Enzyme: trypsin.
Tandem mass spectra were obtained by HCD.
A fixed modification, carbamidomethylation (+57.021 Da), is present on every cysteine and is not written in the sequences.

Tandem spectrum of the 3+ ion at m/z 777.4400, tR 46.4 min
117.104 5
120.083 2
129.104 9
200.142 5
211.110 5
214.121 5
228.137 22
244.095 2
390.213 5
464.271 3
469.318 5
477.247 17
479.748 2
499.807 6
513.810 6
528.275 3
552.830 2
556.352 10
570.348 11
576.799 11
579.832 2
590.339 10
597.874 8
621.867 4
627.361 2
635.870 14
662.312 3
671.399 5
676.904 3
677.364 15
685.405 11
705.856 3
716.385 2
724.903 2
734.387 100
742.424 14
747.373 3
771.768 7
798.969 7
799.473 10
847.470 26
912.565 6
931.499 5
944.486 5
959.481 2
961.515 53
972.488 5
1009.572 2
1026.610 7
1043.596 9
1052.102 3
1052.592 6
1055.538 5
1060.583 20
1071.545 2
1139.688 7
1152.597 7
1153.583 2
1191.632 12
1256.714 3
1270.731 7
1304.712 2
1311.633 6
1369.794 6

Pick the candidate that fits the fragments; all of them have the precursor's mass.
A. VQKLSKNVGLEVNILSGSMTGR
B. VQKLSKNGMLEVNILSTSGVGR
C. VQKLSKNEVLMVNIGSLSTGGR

Select C (VQKLSKNEVLMVNIGSLSTGGR).

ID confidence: very high, 99%
Fragment assignments:
mz,ion
390.213,y4
477.247,y5
677.364,y7
734.387,y8
847.470,y9
961.515,y10
1060.583,y11
1191.632,y12
1304.712,y13
931.499,y18++
1052.102,y20++
228.137,b2
469.318,b4
556.352,b5
464.271,b8++
1026.610,b9
513.810,b9++
1139.688,b10
570.348,b10++
1270.731,b11
635.870,b11++
1369.794,b12
685.405,b12++
742.424,b13++
798.969,b14++
944.486,y10-NH3
211.110,b2-NH3
1009.572,b9-NH3
627.361,b11-NH3++
200.142,a2
771.768,precursor-NH3+++
214.121,VN internal
244.095,NE internal
799.473,b14++ 13C